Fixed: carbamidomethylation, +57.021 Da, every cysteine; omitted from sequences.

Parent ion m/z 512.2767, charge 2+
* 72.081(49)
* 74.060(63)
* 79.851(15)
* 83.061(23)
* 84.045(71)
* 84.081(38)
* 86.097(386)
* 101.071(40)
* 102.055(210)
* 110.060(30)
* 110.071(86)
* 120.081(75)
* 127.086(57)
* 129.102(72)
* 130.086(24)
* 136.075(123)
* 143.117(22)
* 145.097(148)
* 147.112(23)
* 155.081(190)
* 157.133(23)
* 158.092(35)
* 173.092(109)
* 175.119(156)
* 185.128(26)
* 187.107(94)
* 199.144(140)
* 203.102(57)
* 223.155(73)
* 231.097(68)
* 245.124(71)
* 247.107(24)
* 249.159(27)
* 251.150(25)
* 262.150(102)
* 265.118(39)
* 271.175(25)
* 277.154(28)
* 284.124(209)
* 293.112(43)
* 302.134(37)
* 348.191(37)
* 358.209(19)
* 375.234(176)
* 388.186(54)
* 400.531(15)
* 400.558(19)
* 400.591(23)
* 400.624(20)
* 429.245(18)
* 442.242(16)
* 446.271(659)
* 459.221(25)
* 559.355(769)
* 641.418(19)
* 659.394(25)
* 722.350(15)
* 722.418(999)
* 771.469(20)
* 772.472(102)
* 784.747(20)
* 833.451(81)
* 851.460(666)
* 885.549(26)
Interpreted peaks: 175.12 y1 +R, 262.15 y2 +S, 375.23 y3 +L, 446.27 y4 +A, 559.36 y5 +L, 722.42 y6 +Y, 851.46 y7 +E, 173.09 b2 +AT, 302.13 b3 +E, 158.09 y1-NH3, 245.12 y2-NH3, 358.21 y3-NH3, 429.25 y4-NH3, 271.18 y5-H2O++, 833.45 y7-H2O, 155.08 b2-H2O, 284.12 b3-H2O, 145.10 a2, 157.13 LA-CO internal, 185.13 LA internal, 203.10 TE-CO internal, 231.10 TE internal, 249.16 YL-CO internal, 265.12 EY-CO internal, 277.15 YL internal, 293.11 EY internal, 348.19 YLA internal, 74.06 imm. T, 84.05 imm. E-H2O, 86.10 imm. L/I, 102.06 imm. E, 136.08 imm. Y
Candidates:
1. ATEYLALSR: very high
Mods: none; Elemental formula: C45H74N12O15; Monoisotopic mass: 1022.5397 Da; Precursor error: -0.8 ppm; Bond coverage: 7 of 8; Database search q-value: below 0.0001; Organism: Schistosoma mansoni; Observed mass: 1022.539 Da

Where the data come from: Taxonomy: Schistosoma mansoni. Conditions of this sample: material: esophageal fragment of adult worm; time: adult, 45 days after mouse infection. Protease: trypsin. The experiment used Q Exactive HF as its mass spectrometer.